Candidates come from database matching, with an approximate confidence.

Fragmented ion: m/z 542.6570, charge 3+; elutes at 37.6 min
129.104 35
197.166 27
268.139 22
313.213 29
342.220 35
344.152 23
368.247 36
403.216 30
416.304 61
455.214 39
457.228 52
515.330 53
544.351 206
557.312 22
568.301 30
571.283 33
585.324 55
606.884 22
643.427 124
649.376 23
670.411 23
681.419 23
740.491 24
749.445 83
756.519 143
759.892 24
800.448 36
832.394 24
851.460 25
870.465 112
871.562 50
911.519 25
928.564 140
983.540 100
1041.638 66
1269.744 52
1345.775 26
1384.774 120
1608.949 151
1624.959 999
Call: KIDDLIGDLVQRLK
Reliability: 99%
Other possibilities: none
PTMs: none
Formula: C72H128N20O22
Calculated mass: 1624.9512 Da
Precursor error: -1.3 ppm
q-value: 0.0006
Protein: Bis(5'-adenosyl)-triphosphatase ENPP4 (ENPP4, Q9Y6X5)
Position in protein: 209-222
Taxon: Homo sapiens
Order not shown by the fragments: D4-L5, R12-K14
Peak annotations: y(1)-H2O 129.10, int(IDD) 344.15, y(3) 416.30, b(4)-NH3 455.21, int(IDDL) 457.23, y(4) 544.35, b(5)-NH3 568.30, b(5) 585.32, y(5) 643.43, y(13)(2+) 749.45, y(6) 756.52, b(8) 870.47, y(7) 871.56, y(8)-NH3 911.52, y(8) 928.56, b(9) 983.54, y(9) 1041.64, y(11) 1269.74, y(12) 1384.77

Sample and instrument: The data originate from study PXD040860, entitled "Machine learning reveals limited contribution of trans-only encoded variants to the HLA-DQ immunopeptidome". The sample derives from Homo sapiens. Sample conditions: run type: fraction series; strain: IHW09023; material: HLA-homozygous B lymphoblastoid cells; medium: RPMI with 15% fetal bovine serum and sodium pyruvate; extract: HLA-DQ-bound peptides (SPVL3 antibody affinity eluate); fraction: RP-HPLC fraction 26. No protease step here; the peptides were measured undigested. Recorded on TripleTOF 5600.